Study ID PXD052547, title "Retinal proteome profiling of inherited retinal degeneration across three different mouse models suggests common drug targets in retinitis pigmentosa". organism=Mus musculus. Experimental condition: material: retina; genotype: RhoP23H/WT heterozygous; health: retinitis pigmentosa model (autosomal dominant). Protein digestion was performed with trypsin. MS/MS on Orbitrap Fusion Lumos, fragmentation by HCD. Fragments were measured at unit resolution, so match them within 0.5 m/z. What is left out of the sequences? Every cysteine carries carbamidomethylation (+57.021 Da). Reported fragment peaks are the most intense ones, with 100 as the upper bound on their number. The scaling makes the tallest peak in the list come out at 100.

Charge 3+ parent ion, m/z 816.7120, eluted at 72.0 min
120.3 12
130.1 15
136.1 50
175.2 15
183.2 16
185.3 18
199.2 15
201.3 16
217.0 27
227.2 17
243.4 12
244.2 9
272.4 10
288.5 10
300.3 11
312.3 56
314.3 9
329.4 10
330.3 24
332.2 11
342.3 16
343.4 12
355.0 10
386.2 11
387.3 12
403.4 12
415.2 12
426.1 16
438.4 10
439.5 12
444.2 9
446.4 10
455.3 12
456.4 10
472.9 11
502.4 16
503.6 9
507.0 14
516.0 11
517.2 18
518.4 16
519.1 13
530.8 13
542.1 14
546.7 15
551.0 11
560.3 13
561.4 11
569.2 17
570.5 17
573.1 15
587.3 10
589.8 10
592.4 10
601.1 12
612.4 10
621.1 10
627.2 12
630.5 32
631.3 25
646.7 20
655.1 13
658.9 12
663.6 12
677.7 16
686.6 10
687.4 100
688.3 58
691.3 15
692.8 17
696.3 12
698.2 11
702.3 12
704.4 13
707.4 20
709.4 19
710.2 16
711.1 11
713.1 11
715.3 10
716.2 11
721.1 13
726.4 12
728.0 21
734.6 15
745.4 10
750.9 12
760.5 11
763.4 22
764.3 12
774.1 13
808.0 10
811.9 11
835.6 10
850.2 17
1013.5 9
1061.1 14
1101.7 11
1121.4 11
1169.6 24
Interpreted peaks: y(1) +R = 175.2 | y(4) +DNI = 517.2 | y(5) +L = 630.5 | y(6) +G = 687.4 | y(8) +YY = 1013.5 | b(6) = 691.3 | immonium Y = 136.1 | y(6) isotope = 688.3
Likeliest peptide: IM(ox)EAMVASPECLSYYGLDNIR
How sure: 0.85
Alternatives: IMEAM(ox)VASPECLSYYGLDNIR (0.10)
The site of the modification is ambiguous.
Calculated mass: 2447.1171 Da; Matched intensity: 19%; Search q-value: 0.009; Neutral mass: 2447.114 Da; Residues the ladder does not order: I1-V6, A7-S13, D18-I20